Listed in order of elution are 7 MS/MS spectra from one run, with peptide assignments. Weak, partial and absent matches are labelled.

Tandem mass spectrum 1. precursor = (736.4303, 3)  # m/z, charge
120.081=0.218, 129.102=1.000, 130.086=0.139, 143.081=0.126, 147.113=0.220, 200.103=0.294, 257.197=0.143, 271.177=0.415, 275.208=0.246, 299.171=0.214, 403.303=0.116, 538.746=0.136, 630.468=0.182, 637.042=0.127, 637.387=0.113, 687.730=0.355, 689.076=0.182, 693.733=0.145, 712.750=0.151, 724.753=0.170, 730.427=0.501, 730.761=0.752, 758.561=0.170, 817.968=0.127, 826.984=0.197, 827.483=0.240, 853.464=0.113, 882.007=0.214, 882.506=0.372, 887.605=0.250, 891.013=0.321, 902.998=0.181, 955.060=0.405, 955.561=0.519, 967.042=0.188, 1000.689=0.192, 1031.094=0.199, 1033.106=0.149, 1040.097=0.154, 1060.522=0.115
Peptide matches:
- AAGVKQTESTSFLEKKVKKK: confident
Modified residues: none | Formula: C98H171N27O30 | Error: +0.3 ppm | Share of listed intensity explained: 87% | Protein: Proteasome subunit alpha type-6 (PSMA6, P60900)
Assigned peaks:
120.081=0.218 = imm(F), 129.102=1.000 = y1-18, 130.086=0.139 = y1-17, 143.081=0.126 = b2, 147.113=0.220 = y1, 200.103=0.294 = b3, 257.197=0.143 = y2-18, 271.177=0.415 = a4, 275.208=0.246 = y2, 299.171=0.214 = b4, 403.303=0.116 = y3, 538.746=0.136 = n/a, 630.468=0.182 = y5, 637.042=0.127 = n/a, 637.387=0.113 = n/a, 687.730=0.355 = n/a, 689.076=0.182 = y18^3, 693.733=0.145 = n/a, 712.750=0.151 = y19^3, 724.753=0.170 = n/a, 730.427=0.501 = p-18^3, 730.761=0.752 = p-17^3, 758.561=0.170 = y6, 817.968=0.127 = n/a, 826.984=0.197 = y14^2, 827.483=0.240 = y14^2+i, 853.464=0.113 = b16^2, 882.007=0.214 = y15-18^2, 882.506=0.372 = y15-17^2, 887.605=0.250 = y7, 891.013=0.321 = y15^2, 902.998=0.181 = b17^2, 955.060=0.405 = y16^2, 955.561=0.519 = y16^2+i, 967.042=0.188 = b18^2, 1000.689=0.192 = y8, 1031.094=0.199 = b19^2, 1033.106=0.149 = y18^2, 1040.097=0.154 = n/a, 1060.522=0.115 = b11

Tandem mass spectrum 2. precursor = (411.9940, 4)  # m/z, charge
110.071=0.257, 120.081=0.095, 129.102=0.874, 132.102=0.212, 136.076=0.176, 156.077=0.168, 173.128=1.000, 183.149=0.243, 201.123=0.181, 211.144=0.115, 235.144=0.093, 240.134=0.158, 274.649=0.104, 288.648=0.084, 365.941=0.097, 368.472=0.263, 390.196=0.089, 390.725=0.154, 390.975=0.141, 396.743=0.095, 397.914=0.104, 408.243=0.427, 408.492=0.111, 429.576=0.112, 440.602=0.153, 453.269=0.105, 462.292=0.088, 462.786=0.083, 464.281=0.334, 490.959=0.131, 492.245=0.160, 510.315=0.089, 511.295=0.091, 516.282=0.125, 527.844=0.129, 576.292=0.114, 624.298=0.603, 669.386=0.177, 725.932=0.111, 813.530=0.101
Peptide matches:
- LPPLTEAQKNKLRH: possible
Assigned peaks:
110.071=0.257 = imm(H), 120.081=0.095 = n/a, 129.102=0.874 = n/a, 132.102=0.212 = n/a, 136.076=0.176 = n/a, 156.077=0.168 = y1, 173.128=1.000 = n/a, 183.149=0.243 = a2, 201.123=0.181 = n/a, 211.144=0.115 = b2, 235.144=0.093 = n/a, 240.134=0.158 = n/a, 274.649=0.104 = n/a, 288.648=0.084 = n/a, 365.941=0.097 = n/a, 368.472=0.263 = n/a, 390.196=0.089 = n/a, 390.725=0.154 = n/a, 390.975=0.141 = n/a, 396.743=0.095 = n/a, 397.914=0.104 = n/a, 408.243=0.427 = y3-17, 408.492=0.111 = n/a, 429.576=0.112 = n/a, 440.602=0.153 = n/a, 453.269=0.105 = n/a, 462.292=0.088 = n/a, 462.786=0.083 = n/a, 464.281=0.334 = n/a, 490.959=0.131 = n/a, 492.245=0.160 = n/a, 510.315=0.089 = n/a, 511.295=0.091 = y13^3, 516.282=0.125 = n/a, 527.844=0.129 = n/a, 576.292=0.114 = n/a, 624.298=0.603 = n/a, 669.386=0.177 = y11^2, 725.932=0.111 = n/a, 813.530=0.101 = n/a

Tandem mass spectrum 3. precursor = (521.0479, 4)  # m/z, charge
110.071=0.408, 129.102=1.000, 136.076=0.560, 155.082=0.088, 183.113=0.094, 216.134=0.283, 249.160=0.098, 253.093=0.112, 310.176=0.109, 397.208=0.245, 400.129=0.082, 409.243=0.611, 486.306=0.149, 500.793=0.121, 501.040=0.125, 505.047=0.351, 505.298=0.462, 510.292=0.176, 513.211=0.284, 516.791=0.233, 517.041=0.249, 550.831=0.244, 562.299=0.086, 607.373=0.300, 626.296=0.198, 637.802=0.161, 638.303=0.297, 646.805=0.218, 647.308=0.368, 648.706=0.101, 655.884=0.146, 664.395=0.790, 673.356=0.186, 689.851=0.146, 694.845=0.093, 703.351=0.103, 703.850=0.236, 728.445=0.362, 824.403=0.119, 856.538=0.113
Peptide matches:
- HDM(ox)ILKNIEKIKRPRSS: confident
Modified residues: oxidation on M3 | Formula: C89H157N29O26S | Error: +2.4 ppm | Share of listed intensity explained: 45% | Protein: Proteasome activator complex subunit 3 (PSME3, P61289)
Assigned peaks:
110.071=0.408 = imm(H), 129.102=1.000 = n/a, 136.076=0.560 = n/a, 155.082=0.088 = n/a, 183.113=0.094 = n/a, 216.134=0.283 = n/a, 249.160=0.098 = n/a, 253.093=0.112 = b2, 310.176=0.109 = n/a, 397.208=0.245 = n/a, 400.129=0.082 = b3, 409.243=0.611 = n/a, 486.306=0.149 = y8^2, 500.793=0.121 = n/a, 501.040=0.125 = n/a, 505.047=0.351 = p-64^4, 505.298=0.462 = p-64^4+i, 510.292=0.176 = n/a, 513.211=0.284 = b4, 516.791=0.233 = p-17^4, 517.041=0.249 = p-17^4+i, 550.831=0.244 = y9^2, 562.299=0.086 = b5-64, 607.373=0.300 = y10^2, 626.296=0.198 = b5, 637.802=0.161 = n/a, 638.303=0.297 = n/a, 646.805=0.218 = n/a, 647.308=0.368 = n/a, 648.706=0.101 = y16^3, 655.884=0.146 = y11-17^2, 664.395=0.790 = y11^2, 673.356=0.186 = n/a, 689.851=0.146 = n/a, 694.845=0.093 = n/a, 703.351=0.103 = n/a, 703.850=0.236 = n/a, 728.445=0.362 = y12^2, 824.403=0.119 = n/a, 856.538=0.113 = n/a

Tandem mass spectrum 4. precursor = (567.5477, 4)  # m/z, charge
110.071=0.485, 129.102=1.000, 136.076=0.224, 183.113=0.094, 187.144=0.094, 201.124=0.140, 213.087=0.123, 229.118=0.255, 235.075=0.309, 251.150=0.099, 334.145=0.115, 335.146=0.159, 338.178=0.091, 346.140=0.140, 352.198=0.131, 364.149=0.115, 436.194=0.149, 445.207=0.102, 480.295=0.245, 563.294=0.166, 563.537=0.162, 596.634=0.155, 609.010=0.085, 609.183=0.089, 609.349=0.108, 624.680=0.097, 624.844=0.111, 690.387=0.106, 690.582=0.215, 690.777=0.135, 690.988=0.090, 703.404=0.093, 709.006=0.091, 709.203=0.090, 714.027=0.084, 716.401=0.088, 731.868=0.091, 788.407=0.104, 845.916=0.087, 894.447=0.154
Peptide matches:
- KTLHPDLGTDKDKEQWKEV: possible
Assigned peaks:
110.071=0.485 = imm(H), 129.102=1.000 = n/a, 136.076=0.224 = n/a, 183.113=0.094 = n/a, 187.144=0.094 = n/a, 201.124=0.140 = n/a, 213.087=0.123 = n/a, 229.118=0.255 = y2-18, 235.075=0.309 = n/a, 251.150=0.099 = n/a, 334.145=0.115 = n/a, 335.146=0.159 = n/a, 338.178=0.091 = b6-17^2, 346.140=0.140 = n/a, 352.198=0.131 = internal-TLH, 364.149=0.115 = n/a, 436.194=0.149 = n/a, 445.207=0.102 = n/a, 480.295=0.245 = b4, 563.294=0.166 = p-17^4, 563.537=0.162 = n/a, 596.634=0.155 = y15^3, 609.010=0.085 = n/a, 609.183=0.089 = n/a, 609.349=0.108 = n/a, 624.680=0.097 = n/a, 624.844=0.111 = n/a, 690.387=0.106 = n/a, 690.582=0.215 = n/a, 690.777=0.135 = n/a, 690.988=0.090 = n/a, 703.404=0.093 = n/a, 709.006=0.091 = n/a, 709.203=0.090 = n/a, 714.027=0.084 = n/a, 716.401=0.088 = n/a, 731.868=0.091 = y12^2, 788.407=0.104 = y13^2, 845.916=0.087 = y14^2, 894.447=0.154 = y15^2

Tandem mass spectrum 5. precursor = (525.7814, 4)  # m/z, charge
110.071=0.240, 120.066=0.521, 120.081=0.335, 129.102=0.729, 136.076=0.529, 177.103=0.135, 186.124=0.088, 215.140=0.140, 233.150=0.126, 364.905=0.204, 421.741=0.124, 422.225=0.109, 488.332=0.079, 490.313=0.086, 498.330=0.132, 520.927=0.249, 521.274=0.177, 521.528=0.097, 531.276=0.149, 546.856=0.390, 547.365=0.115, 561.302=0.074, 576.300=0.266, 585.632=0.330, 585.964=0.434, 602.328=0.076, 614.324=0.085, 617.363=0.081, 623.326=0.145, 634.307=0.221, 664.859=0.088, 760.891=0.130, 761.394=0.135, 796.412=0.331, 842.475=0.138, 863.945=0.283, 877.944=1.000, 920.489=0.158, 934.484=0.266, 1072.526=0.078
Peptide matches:
- GARHPDMKKRVEDAYILT: probable
Modified residues: none | Formula: C91H150N28O27S | Error: +0.9 ppm | Share of listed intensity explained: 56% | Protein: T-complex protein 1 subunit zeta (CCT6A, P40227)
Assigned peaks:
110.071=0.240 = imm(H), 120.066=0.521 = y1, 120.081=0.335 = n/a, 129.102=0.729 = n/a, 136.076=0.529 = imm(Y), 177.103=0.135 = n/a, 186.124=0.088 = n/a, 215.140=0.140 = y2-18, 233.150=0.126 = y2, 364.905=0.204 = n/a, 421.741=0.124 = n/a, 422.225=0.109 = b4, 488.332=0.079 = n/a, 490.313=0.086 = n/a, 498.330=0.132 = n/a, 520.927=0.249 = n/a, 521.274=0.177 = p-18^4, 521.528=0.097 = p-17^4, 531.276=0.149 = b14^3, 546.856=0.390 = n/a, 547.365=0.115 = n/a, 561.302=0.074 = n/a, 576.300=0.266 = n/a, 585.632=0.330 = b15^3, 585.964=0.434 = b15^3+i, 602.328=0.076 = n/a, 614.324=0.085 = n/a, 617.363=0.081 = n/a, 623.326=0.145 = b16^3, 634.307=0.221 = b6, 664.859=0.088 = n/a, 760.891=0.130 = b13^2, 761.394=0.135 = b13^2+i, 796.412=0.331 = b14^2, 842.475=0.138 = n/a, 863.945=0.283 = n/a, 877.944=1.000 = b15^2, 920.489=0.158 = n/a, 934.484=0.266 = b16^2, 1072.526=0.078 = n/a

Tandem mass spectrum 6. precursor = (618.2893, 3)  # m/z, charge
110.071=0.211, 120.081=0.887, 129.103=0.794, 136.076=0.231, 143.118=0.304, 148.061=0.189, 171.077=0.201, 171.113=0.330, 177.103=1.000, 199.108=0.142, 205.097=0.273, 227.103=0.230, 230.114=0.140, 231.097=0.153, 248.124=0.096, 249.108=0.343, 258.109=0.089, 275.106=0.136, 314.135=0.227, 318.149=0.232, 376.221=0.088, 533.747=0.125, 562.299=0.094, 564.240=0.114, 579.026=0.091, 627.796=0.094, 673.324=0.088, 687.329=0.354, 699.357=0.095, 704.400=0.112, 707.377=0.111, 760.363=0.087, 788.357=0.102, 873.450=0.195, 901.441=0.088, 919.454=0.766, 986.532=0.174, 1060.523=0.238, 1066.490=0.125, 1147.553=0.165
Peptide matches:
- GFSTSPESPYTHWKQT: confident
Modified residues: none | Formula: C84H117N21O27 | Error: +1.8 ppm | Share of listed intensity explained: 49% | Protein: Protein arginine N-methyltransferase 1 (PRMT1, Q99873)
Assigned peaks:
110.071=0.211 = imm(H), 120.081=0.887 = imm(F), 129.103=0.794 = n/a, 136.076=0.231 = imm(Y), 143.118=0.304 = n/a, 148.061=0.189 = n/a, 171.077=0.201 = n/a, 171.113=0.330 = n/a, 177.103=1.000 = a2, 199.108=0.142 = internal-PE-28, 205.097=0.273 = b2, 227.103=0.230 = internal-PE, 230.114=0.140 = y2-18, 231.097=0.153 = y2-17, 248.124=0.096 = y2, 249.108=0.343 = n/a, 258.109=0.089 = n/a, 275.106=0.136 = n/a, 314.135=0.227 = internal-SPE, 318.149=0.232 = n/a, 376.221=0.088 = y3, 533.747=0.125 = n/a, 562.299=0.094 = y4, 564.240=0.114 = n/a, 579.026=0.091 = n/a, 627.796=0.094 = n/a, 673.324=0.088 = n/a, 687.329=0.354 = y11^2, 699.357=0.095 = y5, 704.400=0.112 = n/a, 707.377=0.111 = n/a, 760.363=0.087 = n/a, 788.357=0.102 = n/a, 873.450=0.195 = n/a, 901.441=0.088 = n/a, 919.454=0.766 = n/a, 986.532=0.174 = n/a, 1060.523=0.238 = y8, 1066.490=0.125 = n/a, 1147.553=0.165 = y9

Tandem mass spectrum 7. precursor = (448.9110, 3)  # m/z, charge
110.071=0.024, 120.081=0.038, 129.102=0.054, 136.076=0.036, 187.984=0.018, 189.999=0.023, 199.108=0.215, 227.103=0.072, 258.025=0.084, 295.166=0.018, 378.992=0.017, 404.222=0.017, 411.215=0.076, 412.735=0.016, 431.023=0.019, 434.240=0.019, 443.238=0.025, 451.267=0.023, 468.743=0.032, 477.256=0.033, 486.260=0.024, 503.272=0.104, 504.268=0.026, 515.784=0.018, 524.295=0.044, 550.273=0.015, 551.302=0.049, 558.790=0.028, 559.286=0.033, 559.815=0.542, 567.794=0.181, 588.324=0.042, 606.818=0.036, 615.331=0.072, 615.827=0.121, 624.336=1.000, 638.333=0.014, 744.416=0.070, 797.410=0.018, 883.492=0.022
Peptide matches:
- PEAFRGVHRYL: confident
Modified residues: none | Formula: C62H93N19O15 | Error: +1.0 ppm | Share of listed intensity explained: 74% | Protein: Chloride intracellular channel protein 1 (CLIC1, O00299)
Assigned peaks:
110.071=0.024 = imm(H), 120.081=0.038 = imm(F), 129.102=0.054 = n/a, 136.076=0.036 = imm(Y), 187.984=0.018 = n/a, 189.999=0.023 = n/a, 199.108=0.215 = a2, 227.103=0.072 = b2, 258.025=0.084 = n/a, 295.166=0.018 = y2, 378.992=0.017 = n/a, 404.222=0.017 = n/a, 411.215=0.076 = n/a, 412.735=0.016 = n/a, 431.023=0.019 = n/a, 434.240=0.019 = y3-17, 443.238=0.025 = p-17^3, 451.267=0.023 = y3, 468.743=0.032 = n/a, 477.256=0.033 = n/a, 486.260=0.024 = n/a, 503.272=0.104 = n/a, 504.268=0.026 = n/a, 515.784=0.018 = y8-17^2, 524.295=0.044 = y8^2, 550.273=0.015 = n/a, 551.302=0.049 = y9-17^2, 558.790=0.028 = n/a, 559.286=0.033 = n/a, 559.815=0.542 = y9^2, 567.794=0.181 = n/a, 588.324=0.042 = y4, 606.818=0.036 = n/a, 615.331=0.072 = y10-18^2, 615.827=0.121 = y10-17^2, 624.336=1.000 = y10^2, 638.333=0.014 = n/a, 744.416=0.070 = y6, 797.410=0.018 = n/a, 883.492=0.022 = y7-17

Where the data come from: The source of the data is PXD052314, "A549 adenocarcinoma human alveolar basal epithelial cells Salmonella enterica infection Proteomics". The study covers Escherichia coli and Homo sapiens. The sample: strain: A549; material: cells. Prep note: protease digestion skipped. The instrument in this experiment was Orbitrap Exploris 480; ions were fragmented by HCD.